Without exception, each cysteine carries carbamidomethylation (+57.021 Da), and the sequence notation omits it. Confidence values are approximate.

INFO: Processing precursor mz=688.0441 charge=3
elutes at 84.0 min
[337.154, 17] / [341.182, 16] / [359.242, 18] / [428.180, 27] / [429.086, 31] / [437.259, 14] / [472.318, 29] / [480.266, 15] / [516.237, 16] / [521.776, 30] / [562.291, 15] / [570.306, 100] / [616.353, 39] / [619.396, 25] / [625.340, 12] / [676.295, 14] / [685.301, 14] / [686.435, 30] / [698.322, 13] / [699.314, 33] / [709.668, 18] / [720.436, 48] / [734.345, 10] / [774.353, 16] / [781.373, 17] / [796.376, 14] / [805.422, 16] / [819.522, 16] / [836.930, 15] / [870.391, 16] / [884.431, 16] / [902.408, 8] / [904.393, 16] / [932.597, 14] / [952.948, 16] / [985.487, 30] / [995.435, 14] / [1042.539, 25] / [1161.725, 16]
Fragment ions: {"720.436": "y6", "472.318": "y4", "619.396": "y5", "359.242": "y3", "774.353": "b8", "341.182": "b4-H2O", "819.522": "y7", "932.597": "y8", "902.408": "b9"}
Putative peptide: TASVSDNVQEVLVTFLALR
Conf.: high
Competing matches: none close
PTMs: none; Molecular formula: C91H152N24O30; Share of listed intensity explained: 22%; Backbone bonds with an ion: 8 of 18; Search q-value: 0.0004; Stretches of unproven order: T1-V8, E10-V11, A17-R19

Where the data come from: The analysed material came from Arabidopsis thaliana. GS-tagged KNL2 was affinity-purified on IgG magnetic beads from PSB-D cell extracts, separated by SDS-PAGE, and the gel lanes were sliced and digested in-gel with trypsin. Peptides were run on a C18 nanoLC coupled to a maXis plus UHR-QTOF with DDA and CID. The sample: extract: IgG bead affinity purification, in-gel tryptic digest. Digestion: trypsin. Instrument | maXis.